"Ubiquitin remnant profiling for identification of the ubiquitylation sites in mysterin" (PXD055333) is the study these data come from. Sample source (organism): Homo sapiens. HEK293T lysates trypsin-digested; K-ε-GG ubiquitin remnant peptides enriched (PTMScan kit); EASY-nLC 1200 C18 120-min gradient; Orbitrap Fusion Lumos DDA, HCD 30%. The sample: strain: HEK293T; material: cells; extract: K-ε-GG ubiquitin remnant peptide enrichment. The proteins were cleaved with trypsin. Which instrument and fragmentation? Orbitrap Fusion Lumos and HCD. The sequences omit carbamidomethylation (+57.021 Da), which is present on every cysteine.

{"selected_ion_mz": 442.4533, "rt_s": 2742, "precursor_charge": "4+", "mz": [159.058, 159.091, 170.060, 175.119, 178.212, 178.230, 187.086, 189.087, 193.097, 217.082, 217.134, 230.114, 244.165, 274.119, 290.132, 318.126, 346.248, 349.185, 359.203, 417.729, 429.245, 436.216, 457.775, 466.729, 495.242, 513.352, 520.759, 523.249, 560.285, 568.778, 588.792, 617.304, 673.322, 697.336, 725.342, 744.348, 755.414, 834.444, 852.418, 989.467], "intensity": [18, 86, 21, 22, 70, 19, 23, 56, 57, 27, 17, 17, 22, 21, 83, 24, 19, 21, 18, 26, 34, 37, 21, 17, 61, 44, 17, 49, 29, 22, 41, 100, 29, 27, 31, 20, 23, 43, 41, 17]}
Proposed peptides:
- MWSEPFHSK[GG]SSSSR, 0.99
Precursor error: -0.1 ppm | Backbone bonds with an ion: 9 of 13 | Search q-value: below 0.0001 | Protein: Signal peptide peptidase-like 3 (SPPL3, Q8TCT6) | Residues: 367-380 | Neutral mass: 1765.784 Da
Identified fragments: 175.119 is y1, 349.185 is y3, 436.216 is y4, 523.249 is y5, 852.418 is y7, 495.242 is y8^2, 568.778 is y9^2, 617.304 is y10^2, 725.342 is y12^2, 318.126 is b2, 290.132 is a2, 189.087 is int SE-CO, 217.082 is int SE, 274.119 is int WS, 159.091 is W immonium